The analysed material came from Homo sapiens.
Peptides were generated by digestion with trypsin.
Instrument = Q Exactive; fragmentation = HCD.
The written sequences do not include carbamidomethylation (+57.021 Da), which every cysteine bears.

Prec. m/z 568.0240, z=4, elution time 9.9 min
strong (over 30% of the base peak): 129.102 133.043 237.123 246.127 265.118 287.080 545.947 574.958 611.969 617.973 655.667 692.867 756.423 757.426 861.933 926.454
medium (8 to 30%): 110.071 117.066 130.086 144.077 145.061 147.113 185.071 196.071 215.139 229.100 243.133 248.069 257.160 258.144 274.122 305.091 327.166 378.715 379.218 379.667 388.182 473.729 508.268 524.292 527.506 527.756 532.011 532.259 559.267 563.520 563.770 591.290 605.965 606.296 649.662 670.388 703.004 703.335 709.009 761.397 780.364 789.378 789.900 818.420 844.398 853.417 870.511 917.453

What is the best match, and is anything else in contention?
GSCLESGGHSNDRNKGPQLQK
Posterior probability: 0.99

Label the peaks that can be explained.
ion	m/z
y1	147.113
y6	670.388
y12(2+)	692.867
y13(2+)	761.397
y14(2+)	789.900
y15(2+)	818.420
y15(3+)	545.947
y16(2+)	861.933
y16(3+)	574.958
y17(2+)	926.454
y17(3+)	617.973
y18(3+)	655.667
y19(3+)	709.009
y19(4+)	532.011
b2	145.061
b3	305.091
y1-H2O	129.102
y1-NH3	130.086
y2-H2O	257.160
y2-NH3	258.144
y16-NH3(2+)	853.417
y17-H2O(2+)	917.453
b3-H2O	287.080
a2	117.066
precursor-H2O(4+)	563.520
precursor-NH3(4+)	563.770
int LE-CO	215.139
int LE	243.133
int CL-CO	246.127
int SC	248.069
int CL	274.122
H immonium	110.071
C(cam) immonium	133.043
y19(4+)+i	532.259